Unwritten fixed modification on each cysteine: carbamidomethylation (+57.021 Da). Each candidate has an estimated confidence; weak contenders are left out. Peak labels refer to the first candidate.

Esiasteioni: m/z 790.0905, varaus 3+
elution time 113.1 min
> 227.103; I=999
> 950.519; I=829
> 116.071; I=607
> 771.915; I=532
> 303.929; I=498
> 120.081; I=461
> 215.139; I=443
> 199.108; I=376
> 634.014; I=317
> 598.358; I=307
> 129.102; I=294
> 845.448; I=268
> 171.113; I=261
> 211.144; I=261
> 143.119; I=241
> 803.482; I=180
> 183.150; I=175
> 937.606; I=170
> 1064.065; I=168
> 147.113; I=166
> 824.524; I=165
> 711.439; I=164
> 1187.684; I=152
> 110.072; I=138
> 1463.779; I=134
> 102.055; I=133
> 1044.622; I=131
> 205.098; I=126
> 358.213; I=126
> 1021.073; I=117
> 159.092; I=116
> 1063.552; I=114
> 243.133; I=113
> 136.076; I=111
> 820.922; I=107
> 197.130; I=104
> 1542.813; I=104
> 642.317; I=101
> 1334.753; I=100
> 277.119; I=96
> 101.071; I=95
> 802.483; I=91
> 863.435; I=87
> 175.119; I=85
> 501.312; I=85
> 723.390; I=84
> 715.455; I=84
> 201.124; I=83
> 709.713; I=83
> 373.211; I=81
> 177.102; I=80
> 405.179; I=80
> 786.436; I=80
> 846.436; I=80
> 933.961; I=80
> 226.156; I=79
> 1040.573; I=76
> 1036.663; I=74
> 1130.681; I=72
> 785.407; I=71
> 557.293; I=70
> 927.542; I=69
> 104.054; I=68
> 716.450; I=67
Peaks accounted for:
m/z 147.113: y1 +K
m/z 927.542: y8
m/z 723.390: y12++
m/z 1542.813: y13 +P
m/z 771.915: y13++
m/z 845.448: y14++ +F
m/z 950.519: y16++ +PL
m/z 243.133: b2 +EL
m/z 129.102: y1-H2O
m/z 102.055: a1
m/z 215.139: a2
m/z 358.213: internal PLF
m/z 101.071: Imm-Q
m/z 110.072: Imm-H
m/z 120.081: Imm-F
Shortlist:
  ELPEPLFPFSHFHQFIAAIK (confidence 90%)
PTMs: none | Formula: C117H166N26O27 | Calculated mass: 2367.2416 Da | Mass error: +3.4 ppm | Explained intensity: 32% | Source protein: Rho GTPase-activating protein 27 (Arhgap27, A2AB59) | Residues the ladder does not order: E1-L2, P3-E4, P5-L6, F9-F12, H13-I19

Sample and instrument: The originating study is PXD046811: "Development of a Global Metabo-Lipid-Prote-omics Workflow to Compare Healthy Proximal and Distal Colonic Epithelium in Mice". Derived from Mus musculus. Experimental condition: genotype: wild type; health: healthy. Digestion of the proteins employed trypsin. Acquired on Q Exactive HF-X with HCD.